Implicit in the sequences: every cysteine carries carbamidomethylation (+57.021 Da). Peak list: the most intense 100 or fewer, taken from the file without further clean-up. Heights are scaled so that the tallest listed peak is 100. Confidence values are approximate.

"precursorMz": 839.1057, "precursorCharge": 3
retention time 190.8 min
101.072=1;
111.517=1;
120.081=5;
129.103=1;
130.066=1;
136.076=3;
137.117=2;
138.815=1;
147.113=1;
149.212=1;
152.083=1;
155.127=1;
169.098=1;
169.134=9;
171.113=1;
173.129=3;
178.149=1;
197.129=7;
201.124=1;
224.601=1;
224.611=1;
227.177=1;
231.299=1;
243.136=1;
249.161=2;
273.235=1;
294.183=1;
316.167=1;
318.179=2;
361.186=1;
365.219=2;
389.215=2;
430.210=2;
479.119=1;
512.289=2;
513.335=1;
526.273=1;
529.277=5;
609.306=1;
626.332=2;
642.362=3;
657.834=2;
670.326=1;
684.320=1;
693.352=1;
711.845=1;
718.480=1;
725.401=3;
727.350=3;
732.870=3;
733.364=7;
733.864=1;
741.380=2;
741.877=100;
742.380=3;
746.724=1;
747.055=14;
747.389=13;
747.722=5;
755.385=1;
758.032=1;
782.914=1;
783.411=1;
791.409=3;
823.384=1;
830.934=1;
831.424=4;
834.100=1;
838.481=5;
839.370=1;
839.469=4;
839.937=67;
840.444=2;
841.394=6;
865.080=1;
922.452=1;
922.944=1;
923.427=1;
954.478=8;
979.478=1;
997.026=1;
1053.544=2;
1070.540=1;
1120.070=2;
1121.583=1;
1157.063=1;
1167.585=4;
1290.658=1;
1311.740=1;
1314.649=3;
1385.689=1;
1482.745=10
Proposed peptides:
  [+43.0058]-AGNPDLILPVPAFNVINGGSHAGNK 90%
Monoisotopic mass: 2514.2979 Da; Mass error: -1.1 ppm; Share of listed intensity explained: 58%; Backbone bonds with an ion: 14 of 24; Source protein: Beta-enolase (ENO3, P13929); Species: Homo sapiens; Neutral mass: 2514.295 Da
Peaks accounted for: imm(F) at 120.081 | y1-H2O at 129.103 | y1 at 147.113 | int PA at 169.098 | int PV-CO at 169.134 | int PV at 197.129 | int LI at 227.177 | int PVP at 294.183 | int PAF at 316.167 | y3 at 318.179 | int FNV at 361.186 | int PVPA at 365.219 | y4 at 389.215 | int PAFN at 430.210 | int PVPAF at 512.289 | y5 at 526.273 | int PAFNV at 529.277 | int PVPAFN at 626.332 | int PAFNVI at 642.362 | y13^2 at 657.834 | y7 at 670.326 | y14^2 at 693.352 | y8 at 727.350 | y15-H2O^2 at 732.870 | y15-NH3^2 at 733.364 | y15-NH3^2 13C at 733.864 | y15^2 at 741.877 | y15^2 13C at 742.380 | y16^2 at 791.409 | y9-H2O at 823.384 | y17-H2O^2 at 830.934 | y17-NH3^2 at 831.424 | y9 at 841.394 | y10 at 954.478 | y11 at 1053.544 | y12 at 1167.585 | y13 at 1314.649 | y14 at 1385.689 | y15 at 1482.745

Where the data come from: The sample derives from Homo sapiens. Experimental condition: material: cells; strain: 143B.TK- and its rho0 derivative (mixed); method: SILAC labelling, Q Exactive; silac mix: rho0 cells versus parental 143B.TK- cells. How were the ions fragmented? By HCD.